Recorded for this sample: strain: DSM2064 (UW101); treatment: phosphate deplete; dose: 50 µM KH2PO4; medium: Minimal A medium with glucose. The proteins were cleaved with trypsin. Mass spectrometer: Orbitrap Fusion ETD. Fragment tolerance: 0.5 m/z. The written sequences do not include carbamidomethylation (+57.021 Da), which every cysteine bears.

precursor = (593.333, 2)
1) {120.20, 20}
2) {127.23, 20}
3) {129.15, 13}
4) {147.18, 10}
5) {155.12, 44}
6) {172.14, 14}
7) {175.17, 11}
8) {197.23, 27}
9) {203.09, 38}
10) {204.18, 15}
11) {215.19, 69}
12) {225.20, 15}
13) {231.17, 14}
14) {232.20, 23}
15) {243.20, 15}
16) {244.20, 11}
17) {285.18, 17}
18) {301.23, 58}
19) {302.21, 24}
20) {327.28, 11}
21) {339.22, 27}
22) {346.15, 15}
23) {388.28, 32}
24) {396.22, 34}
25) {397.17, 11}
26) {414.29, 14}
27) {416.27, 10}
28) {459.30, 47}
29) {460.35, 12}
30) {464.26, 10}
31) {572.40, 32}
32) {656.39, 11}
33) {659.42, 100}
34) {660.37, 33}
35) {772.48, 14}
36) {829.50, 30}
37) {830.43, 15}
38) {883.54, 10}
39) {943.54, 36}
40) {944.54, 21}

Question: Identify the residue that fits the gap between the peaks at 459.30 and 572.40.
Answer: Observed difference: 113.10. Matching residue: leucine or isoleucine (L/I). Residue mass: 113.08.

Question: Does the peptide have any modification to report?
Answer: No modifications to list.

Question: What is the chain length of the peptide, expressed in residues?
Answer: It contains 12 residues.

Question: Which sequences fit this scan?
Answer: ELNGLSLAGVGR - 99%

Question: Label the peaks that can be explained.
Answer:
* 175.17 = y1
* 215.19 = a2
* 225.20 = b2-H2O
* 232.20 = y2
* 243.20 = b2
* 339.22 = b3-H2O
* 388.28 = y4
* 396.22 = b4-H2O
* 414.29 = b4
* 459.30 = y5
* 460.35 = y5 M+1
* 572.40 = y6
* 659.42 = y7
* 660.37 = y7 M+1
* 772.48 = y8
* 829.50 = y9
* 830.43 = y9 M+1
* 943.54 = y10
* 944.54 = y10 M+1

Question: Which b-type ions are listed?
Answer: b2 and b4.

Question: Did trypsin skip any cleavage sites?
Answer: No site was missed.

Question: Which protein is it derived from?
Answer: Uncharacterized protein (BB050_02678, A0AAC9D2W6, Flavobacterium anhuiense), residues 196 to 207 (other genes whose proteins hold it: 2).